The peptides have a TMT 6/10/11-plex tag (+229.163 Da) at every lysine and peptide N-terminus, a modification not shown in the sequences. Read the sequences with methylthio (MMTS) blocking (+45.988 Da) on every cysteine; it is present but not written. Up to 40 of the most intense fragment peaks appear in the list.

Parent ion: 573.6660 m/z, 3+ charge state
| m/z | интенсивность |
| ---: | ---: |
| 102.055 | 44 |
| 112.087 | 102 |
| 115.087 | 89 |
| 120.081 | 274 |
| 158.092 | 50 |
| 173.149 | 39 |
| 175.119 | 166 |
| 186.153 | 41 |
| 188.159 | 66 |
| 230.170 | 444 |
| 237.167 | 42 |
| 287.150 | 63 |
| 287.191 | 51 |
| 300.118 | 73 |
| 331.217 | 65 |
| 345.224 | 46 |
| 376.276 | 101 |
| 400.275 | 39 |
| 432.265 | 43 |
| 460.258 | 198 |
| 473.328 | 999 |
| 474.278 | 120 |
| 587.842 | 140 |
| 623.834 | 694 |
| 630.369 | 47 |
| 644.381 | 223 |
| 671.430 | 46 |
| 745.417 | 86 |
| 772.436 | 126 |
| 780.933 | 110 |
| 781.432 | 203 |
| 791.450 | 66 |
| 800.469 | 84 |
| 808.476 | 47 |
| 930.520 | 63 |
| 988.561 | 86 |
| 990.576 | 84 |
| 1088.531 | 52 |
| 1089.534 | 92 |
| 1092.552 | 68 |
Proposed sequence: TEIAFRPSDPK
Confidence: very high
Alternatives: none close
Elemental formula: C72[13C]8H129N17[15N]2O22 | Calculated mass: 1717.9769 Da | Matched intensity: 68% | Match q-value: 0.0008 | Species: Oryctolagus cuniculus | Observed mass: 1717.976 Da
Fragment ions: y1 (376.276), y2 (473.328), y2^2 (237.167), y5 (772.436), y9^2 (630.369), b1 (331.217), b2 (460.258), b4 (644.381), b5 (791.450), b6^2 (474.278), b9^2 (623.834), b6-NH3 (930.520), a2 (432.265), int. PSD (300.118), immonium E (102.055), immonium R-NH3 (112.087), immonium F (120.081), cleaved tag (230.170)

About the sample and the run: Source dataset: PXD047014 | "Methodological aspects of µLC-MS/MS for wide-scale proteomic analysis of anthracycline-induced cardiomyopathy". The origin of the sample is Oryctolagus cuniculus. The sample: strain: New Zealand White; material: left ventricular myocardium; tmt channels: daunorubicin-treated and saline control, 3 animals each. Proteins were cut into peptides with trypsin. Precursors were fragmented using HCD; instrument: Q Exactive.